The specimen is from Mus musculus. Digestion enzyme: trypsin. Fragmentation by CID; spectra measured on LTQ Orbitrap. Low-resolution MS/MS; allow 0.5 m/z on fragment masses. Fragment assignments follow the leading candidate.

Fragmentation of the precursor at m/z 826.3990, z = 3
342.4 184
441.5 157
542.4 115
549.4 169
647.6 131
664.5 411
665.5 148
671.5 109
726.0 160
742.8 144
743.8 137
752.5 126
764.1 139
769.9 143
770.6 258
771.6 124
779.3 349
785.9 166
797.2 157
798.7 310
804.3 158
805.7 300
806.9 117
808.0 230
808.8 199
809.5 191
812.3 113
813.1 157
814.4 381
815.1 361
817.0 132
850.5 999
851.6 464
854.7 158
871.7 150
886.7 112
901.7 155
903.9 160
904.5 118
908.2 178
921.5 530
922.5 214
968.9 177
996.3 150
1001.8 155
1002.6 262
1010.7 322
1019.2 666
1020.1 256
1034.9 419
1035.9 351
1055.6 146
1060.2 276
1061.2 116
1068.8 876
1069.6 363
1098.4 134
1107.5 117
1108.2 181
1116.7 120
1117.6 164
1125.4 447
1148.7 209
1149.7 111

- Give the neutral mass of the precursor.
  2476.175 Da, from (m/z − 1.00728) × 3.

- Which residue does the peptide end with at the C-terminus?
  R, that is, arginine.

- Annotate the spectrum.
  549.4 y4
664.5 y5 +D
850.5 y6 +W
921.5 y7 +A
1148.7 y9 +NL
804.3 y13++
854.7 y14++ +T
968.9 y16++ +EV
1019.2 y17++ +T
1068.8 y18++ +V
1125.4 y19++ +I
342.4 b3 +DLI
441.5 b4 +V
542.4 b5 +T
671.5 b6 +E
770.6 b7 +V
871.7 b8 +T
779.3 b14++
814.4 b15++ +A
805.7 b15-H2O++
771.6 b7 13C
851.6 y6 13C
922.5 y7 13C
1149.7 y9 13C

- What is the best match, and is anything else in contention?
  - DLIVTEVTEETVNLAWDNEMR (99%)

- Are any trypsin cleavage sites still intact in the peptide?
  No site was missed.

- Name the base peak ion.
  m/z 850.5 is assigned as y6, that is, the last 6 residues (WDNEMR), charge 1+.